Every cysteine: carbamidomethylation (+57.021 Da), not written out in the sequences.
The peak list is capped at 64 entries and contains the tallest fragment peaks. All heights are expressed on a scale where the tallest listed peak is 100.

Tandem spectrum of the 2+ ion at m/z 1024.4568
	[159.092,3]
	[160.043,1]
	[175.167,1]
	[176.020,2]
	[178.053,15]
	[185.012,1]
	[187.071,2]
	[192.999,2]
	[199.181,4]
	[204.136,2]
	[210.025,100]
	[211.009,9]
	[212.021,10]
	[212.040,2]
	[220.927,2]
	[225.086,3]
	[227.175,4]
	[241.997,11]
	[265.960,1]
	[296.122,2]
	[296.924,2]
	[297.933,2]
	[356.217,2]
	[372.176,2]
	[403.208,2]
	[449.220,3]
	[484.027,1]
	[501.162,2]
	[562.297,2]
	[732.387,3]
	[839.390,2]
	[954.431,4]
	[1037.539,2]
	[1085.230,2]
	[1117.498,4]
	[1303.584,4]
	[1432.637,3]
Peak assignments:
m/z 204.136: y2 +GK
m/z 449.220: y4 +NM
m/z 562.297: y5 +L
m/z 954.431: y8 +DNY
m/z 1117.498: y9 +Y
m/z 1303.584: y10 +W
m/z 1432.637: y11 +E
m/z 227.175: b2 +LL
m/z 356.217: b3 +E
m/z 199.181: a2
m/z 159.092: immonium W
Top candidate: LLEEMEWYDNYLNMGK, 99%
Formula: C92H134N20O29S2
Calculated mass: 2046.9067 Da
Matched intensity: 16%
Cleavages seen: 9 of 15
Protein: Galactarate dehydratase (L-threo-forming) (garD, P39829)
Protein positions: 345-360
Organism: Escherichia coli
Measured neutral mass: 2046.899 Da
Stretches of unproven order: E4-M5, D9-Y11, N13-M14, G15-K16

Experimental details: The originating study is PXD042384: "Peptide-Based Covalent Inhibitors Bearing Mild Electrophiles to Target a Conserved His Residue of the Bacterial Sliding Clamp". The sample material stems from Escherichia coli. The protein sample was treated with trypsin for digestion. Data were collected on Q Exactive.